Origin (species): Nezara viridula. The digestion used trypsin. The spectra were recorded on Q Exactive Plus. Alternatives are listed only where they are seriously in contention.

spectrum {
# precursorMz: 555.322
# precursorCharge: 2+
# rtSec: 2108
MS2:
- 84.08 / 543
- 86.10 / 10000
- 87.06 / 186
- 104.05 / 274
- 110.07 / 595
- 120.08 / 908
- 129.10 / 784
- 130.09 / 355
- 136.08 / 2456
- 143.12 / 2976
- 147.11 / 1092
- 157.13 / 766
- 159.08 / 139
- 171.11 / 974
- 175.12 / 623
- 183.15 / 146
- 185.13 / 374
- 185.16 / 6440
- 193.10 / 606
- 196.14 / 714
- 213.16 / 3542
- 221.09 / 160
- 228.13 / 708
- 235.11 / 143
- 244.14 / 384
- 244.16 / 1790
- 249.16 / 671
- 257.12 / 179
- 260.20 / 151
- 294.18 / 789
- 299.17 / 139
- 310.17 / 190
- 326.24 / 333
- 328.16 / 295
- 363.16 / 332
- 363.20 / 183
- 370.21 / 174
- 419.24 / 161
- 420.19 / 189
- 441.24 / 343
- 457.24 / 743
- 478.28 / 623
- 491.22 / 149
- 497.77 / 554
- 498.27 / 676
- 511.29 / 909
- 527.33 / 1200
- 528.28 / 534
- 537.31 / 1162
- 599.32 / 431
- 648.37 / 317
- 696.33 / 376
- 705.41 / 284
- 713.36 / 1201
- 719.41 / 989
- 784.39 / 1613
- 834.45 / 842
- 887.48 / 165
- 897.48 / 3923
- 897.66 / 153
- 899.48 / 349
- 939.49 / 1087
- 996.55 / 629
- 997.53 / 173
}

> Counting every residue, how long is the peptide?
Residue count: 10.

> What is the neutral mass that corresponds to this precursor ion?
First m/z − 1.00728, then × 2: 1108.629 Da.

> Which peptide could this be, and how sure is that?
IVLANAAYFK, very high, 99%

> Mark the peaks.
{"immonium K-NH3": 84.08, "immonium L/I": 86.10, "immonium N": 87.06, "immonium F": 120.08, "y(1)-H2O": 129.10, "y(1)-NH3": 130.09, "immonium Y": 136.08, "y(1)": 147.11, "internal-LA-CO": 157.13, "internal-LA": 185.13, "a(2)": 185.16, "b(2)": 213.16, "internal-AY": 235.11, "internal-ANA": 257.12, "y(2)": 294.18, "internal-LAN": 299.17, "b(3)": 326.24, "internal-ANAA": 328.16, "internal-LANA": 370.21, "internal-NAAY": 420.19, "y(3)": 457.24, "y(4)": 528.28, "y(5)": 599.32, "y(6)-NH3": 696.33, "y(6)": 713.36, "y(7)": 784.39, "y(8)": 897.48, "y(9)": 996.55}

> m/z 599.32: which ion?
m/z 599.32 corresponds to y(5), i.e. the last 5 residues (AAYFK), charge 1+.

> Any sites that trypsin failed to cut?
Missed sites: 0.

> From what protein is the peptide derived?
Serpin domain-containing protein (NEZAVI_LOCUS8764, A0A9P0HBL2), residues 190 to 199.